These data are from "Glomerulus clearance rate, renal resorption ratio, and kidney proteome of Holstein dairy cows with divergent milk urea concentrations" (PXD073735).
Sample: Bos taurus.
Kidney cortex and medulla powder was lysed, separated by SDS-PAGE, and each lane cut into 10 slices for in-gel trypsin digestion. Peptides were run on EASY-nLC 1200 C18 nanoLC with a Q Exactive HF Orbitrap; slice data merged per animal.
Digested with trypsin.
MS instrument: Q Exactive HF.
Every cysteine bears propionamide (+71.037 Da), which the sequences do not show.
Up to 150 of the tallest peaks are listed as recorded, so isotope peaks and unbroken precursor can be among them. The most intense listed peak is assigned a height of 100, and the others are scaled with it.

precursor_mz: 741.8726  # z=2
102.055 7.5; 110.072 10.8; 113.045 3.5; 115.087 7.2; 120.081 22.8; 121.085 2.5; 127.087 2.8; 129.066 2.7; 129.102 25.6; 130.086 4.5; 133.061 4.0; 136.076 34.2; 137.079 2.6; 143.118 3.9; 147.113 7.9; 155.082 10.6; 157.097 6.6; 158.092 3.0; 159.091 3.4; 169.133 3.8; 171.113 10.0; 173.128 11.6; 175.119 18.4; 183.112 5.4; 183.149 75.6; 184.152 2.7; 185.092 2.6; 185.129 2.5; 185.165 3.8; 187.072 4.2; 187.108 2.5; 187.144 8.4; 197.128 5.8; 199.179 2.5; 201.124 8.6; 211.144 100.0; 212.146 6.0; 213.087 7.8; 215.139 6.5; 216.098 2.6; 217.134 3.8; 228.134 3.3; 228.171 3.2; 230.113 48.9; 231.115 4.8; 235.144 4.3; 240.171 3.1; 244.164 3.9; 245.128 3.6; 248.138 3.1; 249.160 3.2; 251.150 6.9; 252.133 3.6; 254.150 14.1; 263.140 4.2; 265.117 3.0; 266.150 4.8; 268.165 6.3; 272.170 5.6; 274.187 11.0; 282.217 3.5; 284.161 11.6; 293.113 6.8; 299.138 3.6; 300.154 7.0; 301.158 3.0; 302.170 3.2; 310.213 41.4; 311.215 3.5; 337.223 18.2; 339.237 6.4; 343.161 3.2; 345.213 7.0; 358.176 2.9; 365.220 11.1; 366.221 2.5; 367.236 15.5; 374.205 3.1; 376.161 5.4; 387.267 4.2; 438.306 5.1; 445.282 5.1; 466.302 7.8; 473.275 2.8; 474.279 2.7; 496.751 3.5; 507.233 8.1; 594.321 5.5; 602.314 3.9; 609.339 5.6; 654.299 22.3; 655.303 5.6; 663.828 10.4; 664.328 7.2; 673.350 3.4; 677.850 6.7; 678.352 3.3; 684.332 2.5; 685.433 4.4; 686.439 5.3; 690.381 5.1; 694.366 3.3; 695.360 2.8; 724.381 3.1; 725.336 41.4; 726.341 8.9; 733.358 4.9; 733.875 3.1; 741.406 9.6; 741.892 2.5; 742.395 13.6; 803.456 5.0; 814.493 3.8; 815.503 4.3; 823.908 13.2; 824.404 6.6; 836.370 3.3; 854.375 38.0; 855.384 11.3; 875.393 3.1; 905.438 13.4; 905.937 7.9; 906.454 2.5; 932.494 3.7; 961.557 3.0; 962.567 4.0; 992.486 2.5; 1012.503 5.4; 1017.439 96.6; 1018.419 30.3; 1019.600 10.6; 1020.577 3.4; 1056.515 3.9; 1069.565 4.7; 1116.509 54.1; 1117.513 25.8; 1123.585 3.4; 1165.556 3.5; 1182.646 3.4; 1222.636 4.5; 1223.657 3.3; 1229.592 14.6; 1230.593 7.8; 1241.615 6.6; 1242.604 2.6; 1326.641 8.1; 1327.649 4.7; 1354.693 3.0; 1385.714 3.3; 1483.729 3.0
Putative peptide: GVPLVYEAFNW[Dioxidation]R [probable]
Chemical formula: C70H99N17O19
Error: +0.2 ppm
Explained intensity: 43%
Bonds covered: 9 of 11
Protein match: Phosphoenolpyruvate carboxykinase [GTP], mitochondrial (PCK2, F1MDS3)
Residues: 458-469
Ions assigned: y7 1017.439, y8 1116.509, internal VPL 310.213, y5 725.336, y6 854.375, immonium Y 136.076, y8 iso1 1117.513, a2 129.102, immonium F 120.081, y4 654.299, y1 175.119, b4 367.236, y9 1229.592, b3 254.150, y6 iso1 855.384, y10 2+ 663.828, y5 iso1 726.341, y3 507.233, y10 1326.641, b5 466.302, y9 iso1 1230.593, immonium E 102.055, y10 2+ iso1 664.328, b2 157.097, a4 339.237, y4 iso1 655.303, y2-NH3 376.161, a5 438.306, prec-NH3 2+ 733.358, y10 iso1 1327.649, internal PLVYE 602.314, internal VPL iso1 311.215, internal PLVYEA 673.350, immonium W 159.091, y6-H2O 836.370, y1-NH3 158.092, internal PLVY 473.275, immonium Y iso1 137.079, immonium F iso1 121.085